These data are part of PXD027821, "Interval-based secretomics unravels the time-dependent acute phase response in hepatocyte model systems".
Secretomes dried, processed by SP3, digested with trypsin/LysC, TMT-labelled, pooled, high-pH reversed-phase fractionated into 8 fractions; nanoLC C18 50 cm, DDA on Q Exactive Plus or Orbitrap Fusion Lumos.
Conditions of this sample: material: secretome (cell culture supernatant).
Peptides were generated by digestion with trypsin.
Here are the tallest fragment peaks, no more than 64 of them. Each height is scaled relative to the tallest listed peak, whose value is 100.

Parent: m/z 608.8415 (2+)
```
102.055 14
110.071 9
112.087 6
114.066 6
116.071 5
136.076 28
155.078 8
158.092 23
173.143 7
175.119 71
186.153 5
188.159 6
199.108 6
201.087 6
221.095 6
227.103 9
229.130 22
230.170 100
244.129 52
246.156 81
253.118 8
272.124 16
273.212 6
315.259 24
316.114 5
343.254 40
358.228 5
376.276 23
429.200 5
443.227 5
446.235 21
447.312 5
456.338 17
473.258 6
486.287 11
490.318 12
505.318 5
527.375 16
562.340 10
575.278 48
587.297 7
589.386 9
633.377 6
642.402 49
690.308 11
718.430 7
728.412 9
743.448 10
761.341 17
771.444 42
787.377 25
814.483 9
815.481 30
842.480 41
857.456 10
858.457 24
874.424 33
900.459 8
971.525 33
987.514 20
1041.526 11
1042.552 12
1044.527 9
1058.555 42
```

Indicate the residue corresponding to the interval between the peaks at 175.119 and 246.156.
Delta = 71.037; match: alanine (A) (residue mass 71.037).

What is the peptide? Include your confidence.
[+229.1629]-LLADQ[+0.9840]AEAR
Confidence in the match: 0.99
Not ruled out: -

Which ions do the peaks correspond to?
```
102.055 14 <imm. E>
110.071 9 <n/a>
112.087 6 <imm. R-17>
114.066 6 <n/a>
116.071 5 <n/a>
136.076 28 <n/a>
155.078 8 <n/a>
158.092 23 <y1-17>
173.143 7 <n/a>
175.119 71 <y1>
186.153 5 <n/a>
188.159 6 <n/a>
199.108 6 <n/a>
201.087 6 <int Q[+0.9840]A>
221.095 6 <n/a>
227.103 9 <n/a>
229.130 22 <y2-17>
230.170 100 <tag ion>
244.129 52 <n/a>
246.156 81 <y2>
253.118 8 <n/a>
272.124 16 <int AEA>
273.212 6 <n/a>
315.259 24 <a1>
316.114 5 <int ADQ[+0.9840]>
343.254 40 <b1>
358.228 5 <n/a>
376.276 23 <n/a>
429.200 5 <y8-17(2+)>
443.227 5 <n/a>
446.235 21 <y4>
447.312 5 <n/a>
456.338 17 <b2>
473.258 6 <n/a>
486.287 11 <n/a>
490.318 12 <n/a>
505.318 5 <n/a>
527.375 16 <b3>
562.340 10 <n/a>
575.278 48 <y5>
587.297 7 <n/a>
589.386 9 <n/a>
633.377 6 <n/a>
642.402 49 <b4>
690.308 11 <y6>
718.430 7 <n/a>
728.412 9 <n/a>
743.448 10 <a5>
761.341 17 <y7>
771.444 42 <b5>
787.377 25 <n/a>
814.483 9 <a6>
815.481 30 <n/a>
842.480 41 <b6>
857.456 10 <n/a>
858.457 24 <n/a>
874.424 33 <y8>
900.459 8 <n/a>
971.525 33 <b7>
987.514 20 <n/a>
1041.526 11 <n/a>
1042.552 12 <b8>
1044.527 9 <n/a>
1058.555 42 <n/a>
```

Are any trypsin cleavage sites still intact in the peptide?
None.

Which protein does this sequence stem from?
Large ribosomal subunit protein eL19 (RPL19, P84098), residues 154 to 162.

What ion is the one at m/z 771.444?
m/z: 771.444 | Ion: b5 | Description: the first 5 residues (LLADQ), charge 1+

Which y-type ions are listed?
y1, y2, y4, y5, y6, y7 and y8.